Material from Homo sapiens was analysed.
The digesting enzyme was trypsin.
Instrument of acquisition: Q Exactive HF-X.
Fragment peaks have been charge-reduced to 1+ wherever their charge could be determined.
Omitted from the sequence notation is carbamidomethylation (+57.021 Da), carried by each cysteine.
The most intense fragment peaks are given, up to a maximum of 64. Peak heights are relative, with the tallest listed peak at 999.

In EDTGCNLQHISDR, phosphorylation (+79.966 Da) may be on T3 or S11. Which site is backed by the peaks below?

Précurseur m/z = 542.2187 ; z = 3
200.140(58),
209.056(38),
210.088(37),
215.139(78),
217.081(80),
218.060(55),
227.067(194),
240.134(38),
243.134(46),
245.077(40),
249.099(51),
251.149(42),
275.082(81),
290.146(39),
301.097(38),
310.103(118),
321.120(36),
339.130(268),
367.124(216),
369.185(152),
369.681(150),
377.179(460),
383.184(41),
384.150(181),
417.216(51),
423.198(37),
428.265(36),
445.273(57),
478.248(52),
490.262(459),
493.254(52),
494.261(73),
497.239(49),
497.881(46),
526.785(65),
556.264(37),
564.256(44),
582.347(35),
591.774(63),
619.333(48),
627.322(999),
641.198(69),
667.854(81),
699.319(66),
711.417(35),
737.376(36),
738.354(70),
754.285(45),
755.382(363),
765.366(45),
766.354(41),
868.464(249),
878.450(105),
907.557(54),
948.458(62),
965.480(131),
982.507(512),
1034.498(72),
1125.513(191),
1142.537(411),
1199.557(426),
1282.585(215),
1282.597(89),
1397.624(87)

The site that agrees with y3 at 377.179, y5 at 627.322 and y8 at 982.507 is T3 and not S11. The modified residue is T3: EDT(ph)GCNLQHISDR.

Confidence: 99%
Peak identities:
  290.146 y2
  377.179 y3
  490.262 y4
  627.322 y5
  755.382 y6
  868.464 y7
  982.507 y8
  1142.537 y9
  1199.557 y10
  245.077 b2
  737.376 y6-H2O
  738.354 y6-NH3
  369.185 y6-H2O^2
  369.681 y6-NH3^2
  965.480 y8-NH3
  1125.513 y9-NH3
  591.774 y10-NH3^2
  1282.597 y11-H3PO4
  1397.624 y12-H3PO4
  699.319 y12-H3PO4^2
  227.067 b2-H2O
  217.081 a2
  218.060 internal GC
  251.149 internal HI
  275.082 internal CN
  493.254 internal NLQH